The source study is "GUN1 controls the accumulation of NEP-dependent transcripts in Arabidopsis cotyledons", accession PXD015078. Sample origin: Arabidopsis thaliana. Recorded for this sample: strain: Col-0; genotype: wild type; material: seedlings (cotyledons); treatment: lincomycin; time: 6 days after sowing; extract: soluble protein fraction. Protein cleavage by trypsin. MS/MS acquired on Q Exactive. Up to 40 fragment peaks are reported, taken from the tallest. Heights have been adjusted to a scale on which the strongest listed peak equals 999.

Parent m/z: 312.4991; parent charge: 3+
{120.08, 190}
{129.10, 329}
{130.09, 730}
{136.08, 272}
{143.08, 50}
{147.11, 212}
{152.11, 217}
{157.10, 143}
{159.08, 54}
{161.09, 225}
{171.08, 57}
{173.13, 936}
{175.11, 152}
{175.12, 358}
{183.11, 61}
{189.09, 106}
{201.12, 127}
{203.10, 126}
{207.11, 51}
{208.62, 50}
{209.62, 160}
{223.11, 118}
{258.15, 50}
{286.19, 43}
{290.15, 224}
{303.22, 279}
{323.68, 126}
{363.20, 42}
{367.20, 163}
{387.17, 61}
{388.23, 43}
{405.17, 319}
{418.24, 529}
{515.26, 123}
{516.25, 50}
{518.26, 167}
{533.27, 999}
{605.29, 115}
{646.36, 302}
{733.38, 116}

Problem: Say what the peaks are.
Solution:
147.11  y_1
303.22  y_2
152.11  y_2^2
418.24  y_3
209.62  y_3^2
533.27  y_4
646.36  y_5
323.68  y_5^2
733.38  y_6
367.20  y_6^2
203.10  b_2
129.10  y_1-H2O
130.09  y_1-NH3
286.19  y_2-NH3
515.26  y_4-H2O
516.25  y_4-NH3
175.11  a_2
161.09  int(TS-CO)
171.08  int(TS-H2O)
173.13  int(SL-CO)
183.11  int(SL-H2O)
189.09  int(TS)
201.12  int(SL)
387.17  int(DDR)

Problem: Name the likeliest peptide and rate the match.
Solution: TTSLDDRK
P(correct): 0.99

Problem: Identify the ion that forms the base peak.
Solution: Assignment for m/z 533.27: y_4, i.e. the last 4 residues (DDRK), charge 1+.